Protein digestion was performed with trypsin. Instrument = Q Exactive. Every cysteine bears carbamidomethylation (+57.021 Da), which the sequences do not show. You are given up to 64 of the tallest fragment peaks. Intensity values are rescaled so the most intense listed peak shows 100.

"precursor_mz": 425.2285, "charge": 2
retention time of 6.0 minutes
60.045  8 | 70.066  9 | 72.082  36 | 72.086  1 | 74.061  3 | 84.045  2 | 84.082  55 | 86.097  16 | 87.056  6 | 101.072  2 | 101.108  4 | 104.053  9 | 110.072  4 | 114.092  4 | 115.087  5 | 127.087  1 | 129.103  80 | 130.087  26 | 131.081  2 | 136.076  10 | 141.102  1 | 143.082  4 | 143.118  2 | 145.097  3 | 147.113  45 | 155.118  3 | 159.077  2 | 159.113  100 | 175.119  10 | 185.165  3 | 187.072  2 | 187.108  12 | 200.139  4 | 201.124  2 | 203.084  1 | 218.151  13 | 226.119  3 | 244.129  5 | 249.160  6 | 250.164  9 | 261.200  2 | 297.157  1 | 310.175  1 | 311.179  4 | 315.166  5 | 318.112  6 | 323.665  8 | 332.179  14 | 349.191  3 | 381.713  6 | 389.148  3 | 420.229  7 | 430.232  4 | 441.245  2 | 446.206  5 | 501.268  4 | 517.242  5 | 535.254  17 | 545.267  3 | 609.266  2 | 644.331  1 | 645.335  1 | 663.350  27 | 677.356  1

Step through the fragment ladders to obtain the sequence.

Precursor neutral mass is 848.442 Da (m/z 425.2285, charge state 2+).

Reading the y ions from the C-terminus, with water plus a proton (19.018) as the start:
y1 147.113: +128.095 = K
y2 218.151: +71.038 = A
y3 349.191: +131.040 = M
y4 420.229: +71.038 = A
y5 535.254: +115.025 = D
y6 663.350: +128.096 = K
What is left from the last y ion to MH+: 186.10 = possibly S + V

Take a proton (1.007) as the start and read the b series from the N-terminus:
b2 187.108: +186.101 = possibly S + V
b4 430.232: +243.124 = possibly D + K, or R + S
b5 501.268: +71.036 = A
From the final b ion to the full peptide (MH+, water subtracted): 330.17 = a gap (residues unknown)

These steps get as far as <186.101>KDAMAK, leaving the gaps open.

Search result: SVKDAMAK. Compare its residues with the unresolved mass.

Gap 186.101 -> SV (186.100)
Whole peptide: calculated 848.443 Da, measured 848.442.

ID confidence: high, 99%
Ion assignments: a1 = 60.045; Imm-V = 72.082; Imm-K-17 = 84.082; Imm-K = 101.108; Imm-M = 104.053; y1-18 = 129.103; y1-17 = 130.087; y1 = 147.113; DA-28 internal = 159.077; a2 = 159.113; DA internal = 187.072; b2 = 187.108; y2-18 = 200.139; y2-17 = 201.124; AM internal = 203.084; y2 = 218.151; KD internal = 244.129; KDA internal = 315.166; DAM internal = 318.112; y6-17^2 = 323.665; y6^2 = 332.179; y3 = 349.191; y7^2 = 381.713; DAMA internal = 389.148; y4 = 420.229; b4 = 430.232; KDAM internal = 446.206; b5 = 501.268; y5-18 = 517.242; y5 = 535.254; y6-18 = 645.335; y6 = 663.350